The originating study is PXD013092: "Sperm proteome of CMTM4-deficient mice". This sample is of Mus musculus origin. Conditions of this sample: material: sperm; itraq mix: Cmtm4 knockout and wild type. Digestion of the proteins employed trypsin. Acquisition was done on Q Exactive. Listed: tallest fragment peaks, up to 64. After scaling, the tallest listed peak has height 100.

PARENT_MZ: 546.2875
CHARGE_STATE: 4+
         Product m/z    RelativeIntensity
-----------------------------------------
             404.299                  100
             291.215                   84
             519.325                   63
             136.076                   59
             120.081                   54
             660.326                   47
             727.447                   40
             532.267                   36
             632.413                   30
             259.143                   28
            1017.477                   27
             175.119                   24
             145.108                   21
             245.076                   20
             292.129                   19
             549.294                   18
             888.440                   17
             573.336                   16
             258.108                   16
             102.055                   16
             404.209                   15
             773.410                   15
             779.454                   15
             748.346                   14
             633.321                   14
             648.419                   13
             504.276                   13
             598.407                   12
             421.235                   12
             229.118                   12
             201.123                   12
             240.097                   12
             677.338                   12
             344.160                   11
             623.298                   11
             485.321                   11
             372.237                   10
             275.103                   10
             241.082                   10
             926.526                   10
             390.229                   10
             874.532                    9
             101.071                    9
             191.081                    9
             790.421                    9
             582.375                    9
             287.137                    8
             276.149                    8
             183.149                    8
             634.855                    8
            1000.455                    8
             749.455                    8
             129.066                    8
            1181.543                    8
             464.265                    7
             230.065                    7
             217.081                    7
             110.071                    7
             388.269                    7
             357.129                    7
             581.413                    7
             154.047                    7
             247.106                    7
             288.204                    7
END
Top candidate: [iTRAQ4plex]-MQQQLDEYQELLDIK[iTRAQ4plex] (prob. 0.99)
Modified residues: an iTRAQ 4-plex tag on the N-terminus and an iTRAQ 4-plex tag on K15
Calculated mass: 2181.1231 Da
Precursor mass error: -1.0 ppm
Intensity explained: 58%
Bond coverage: 12 of 14
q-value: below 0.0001
Source protein: Prelamin-A/C (Lmna, P48678)
Position in protein: 352-366
Species: Mus musculus
Interpreted peaks: y1 +K[iTRAQ4plex] = 291.22, y2 +I = 404.30, y3 +D = 519.33, y4 +L = 632.41, y6 +EL = 874.53, b1 +[iTRAQ4plex]-M = 276.15, b2 +Q = 404.21, b3 +Q = 532.27, b4 +Q = 660.33, b5 +L = 773.41, b6 +D = 888.44, b7 +E = 1017.48, b7-NH3 = 1000.46, a3 = 504.28, int. LD-CO = 201.12, int. DE-CO = 217.08, int. LD = 229.12, int. QE-H2O = 240.10, int. DE = 245.08, int. QE = 258.11, int. YQ = 292.13, immonium Q = 101.07, immonium E = 102.06, immonium Y = 136.08, whole tag = 145.11